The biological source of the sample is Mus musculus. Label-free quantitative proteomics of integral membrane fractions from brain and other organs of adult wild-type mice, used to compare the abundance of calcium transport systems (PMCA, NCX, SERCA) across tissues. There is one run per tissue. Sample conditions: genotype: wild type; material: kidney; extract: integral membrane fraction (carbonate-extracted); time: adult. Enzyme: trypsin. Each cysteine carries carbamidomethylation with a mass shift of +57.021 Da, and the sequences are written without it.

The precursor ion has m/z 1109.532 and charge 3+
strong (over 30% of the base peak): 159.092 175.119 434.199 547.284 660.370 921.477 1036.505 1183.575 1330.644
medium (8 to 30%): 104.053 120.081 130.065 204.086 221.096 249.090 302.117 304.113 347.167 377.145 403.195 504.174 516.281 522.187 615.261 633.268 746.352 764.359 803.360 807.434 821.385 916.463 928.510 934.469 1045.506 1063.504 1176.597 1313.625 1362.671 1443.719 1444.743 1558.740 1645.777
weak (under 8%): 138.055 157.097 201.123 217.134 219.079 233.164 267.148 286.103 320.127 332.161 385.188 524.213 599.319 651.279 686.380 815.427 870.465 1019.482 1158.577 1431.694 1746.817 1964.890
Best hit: M(ox)TPFSAIGLELWSMTSDIFFDNFIISGDR
Assignment confidence: 0.99
Runners-up: nothing close
Calculated monoisotopic mass: 3325.5675 Da
Bonds covered: 22 of 28
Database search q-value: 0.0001
Protein: Calnexin (Canx, P35564)
Position in protein: 417-445
Species: Mus musculus
Measured neutral mass: 3325.574 Da
Order not fixed by the main ion series: M1-T2, P3-A6, S13-M14, G27-D28
Fragment ions:
- 104.053: M immonium
- 120.081: F immonium
- 159.092: W immonium
- 175.119: y1
- 201.123: int. IS
- 219.079: int. SM
- 221.096: a2
- 249.090: b2
- 286.103: int. TSD-H2O
- 302.117: int. SMT-H2O
- 304.113: int. TSD
- 320.127: int. SMT
- 332.161: int. PFS
- 347.167: y3
- 377.145: int. FDN
- 403.195: int. PFSA
- 434.199: y4
- 516.281: int. PFSAI
- 524.213: int. FFDN
- 547.284: y5
- 633.268: b6-H2O
- 651.279: b6
- 660.370: y6
- 746.352: b7-H2O
- 764.359: b7
- 803.360: b8-H2O
- 807.434: y7
- 821.385: b8
- 870.465: b9-CH4SO
- 916.463: b9-H2O
- 921.477: y8
- 934.469: b9
- 1019.482: y9-NH3
- 1036.505: y9
- 1045.506: b10-H2O
- 1063.504: b10
- 1158.577: b11-H2O
- 1176.597: b11
- 1183.575: y10
- 1313.625: y11-NH3
- 1330.644: y11
- 1362.671: b12
- 1431.694: b13-H2O
- 1443.719: y12
- 1558.740: y13
- 1645.777: y14
- 1746.817: y15
- 1964.890: y17